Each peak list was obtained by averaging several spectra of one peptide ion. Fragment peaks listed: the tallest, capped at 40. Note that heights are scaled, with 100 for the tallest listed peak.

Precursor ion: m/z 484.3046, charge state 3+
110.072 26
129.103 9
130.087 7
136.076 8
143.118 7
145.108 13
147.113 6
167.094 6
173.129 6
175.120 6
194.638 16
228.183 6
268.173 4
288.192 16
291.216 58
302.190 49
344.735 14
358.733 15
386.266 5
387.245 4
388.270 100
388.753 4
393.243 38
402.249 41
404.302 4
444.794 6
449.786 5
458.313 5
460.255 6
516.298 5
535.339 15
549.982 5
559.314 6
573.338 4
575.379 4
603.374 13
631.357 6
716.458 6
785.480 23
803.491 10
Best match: (itraq4)-K(itraq4)GELSIFPK(itraq4)
How sure: 99%
Alternatives: -
Intensity explained: 70%
What each peak is:
| m/z | ion |
|---|---|
| 388.27 | y2+ |
| 291.22 | y1+ |
| 302.19 | b3++ |
| 402.25 | b5++ |
| 393.24 | b5-H2O++ |
| 785.48 | b5-H2O+ |
| 194.64 | y2++ |
| 358.73 | b4++ |
| 535.34 | y3+ |
| 145.11 | tag ion |
| 603.37 | b3+ |
| 803.49 | b5+ |
| 716.46 | b4+ |
| 449.79 | b6-H2O++ |
| 575.38 | a3+ |
| 268.17 | y3++ |

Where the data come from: Organism of origin: Plasmodium falciparum. MS2 fragmentation method: HCD.